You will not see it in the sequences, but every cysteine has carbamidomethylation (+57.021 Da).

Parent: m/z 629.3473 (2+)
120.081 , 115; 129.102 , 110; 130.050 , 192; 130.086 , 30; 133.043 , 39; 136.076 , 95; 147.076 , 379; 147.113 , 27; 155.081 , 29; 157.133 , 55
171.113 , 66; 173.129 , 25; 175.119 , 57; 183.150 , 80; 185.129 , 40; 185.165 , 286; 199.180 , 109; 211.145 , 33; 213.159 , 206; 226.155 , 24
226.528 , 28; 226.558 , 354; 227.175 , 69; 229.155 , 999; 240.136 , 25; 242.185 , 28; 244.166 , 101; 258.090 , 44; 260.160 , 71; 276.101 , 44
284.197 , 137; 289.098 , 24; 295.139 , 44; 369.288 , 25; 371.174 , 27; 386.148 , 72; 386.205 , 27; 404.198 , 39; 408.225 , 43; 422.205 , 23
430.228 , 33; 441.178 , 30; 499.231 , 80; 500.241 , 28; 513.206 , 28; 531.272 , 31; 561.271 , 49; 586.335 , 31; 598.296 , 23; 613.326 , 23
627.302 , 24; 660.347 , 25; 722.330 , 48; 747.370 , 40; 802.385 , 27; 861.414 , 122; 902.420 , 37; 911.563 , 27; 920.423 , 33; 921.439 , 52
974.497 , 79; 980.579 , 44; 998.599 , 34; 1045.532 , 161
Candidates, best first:
* VIAINSVMGEPK - very strong
Modifications: none
Elemental formula: C55H96N14O17S
Calculated mass: 1256.6799 Da
Error: +0.1 ppm
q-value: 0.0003
From protein: Dipeptidase PepV (CBS1_03645, A0ABX5QR39)
Protein's organism: Fervidobacterium changbaicum
Neutral mass: 1256.680 Da
Residues whose order the peaks leave open: V1-I2, S6-V7, G9-E10
Ion assignments: 147.113 is y1 +K | 244.166 is y2 +P | 430.228 is y4 +GE | 561.271 is y5 +M | 747.370 is y7 +SV | 861.414 is y8 +N | 974.497 is y9 +I | 1045.532 is y10 +A | 213.159 is b2 +VI | 284.197 is b3 +A | 129.102 is y1-H2O | 130.086 is y1-NH3 | 226.155 is y2-H2O | 422.205 is y8-H2O++ | 185.165 is a2 | 386.205 is internal-AINS

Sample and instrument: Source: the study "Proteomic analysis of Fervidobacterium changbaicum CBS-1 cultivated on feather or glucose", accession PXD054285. This one is from Fervidobacterium changbaicum. Comparative shotgun proteomics of the thermophilic bacterium Fervidobacterium changbaicum CBS-1 grown anaerobically on chicken feather or glucose as sole carbon source. Cellular proteome and exoproteome were analysed to find enzymes involved in feather keratin degradation. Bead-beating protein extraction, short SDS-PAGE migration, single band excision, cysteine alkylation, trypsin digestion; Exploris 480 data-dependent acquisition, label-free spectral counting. Sample conditions: strain: CBS-1; genome: CP026721. Peptides were produced with trypsin as the protease. Spectrometer: Orbitrap Exploris 480.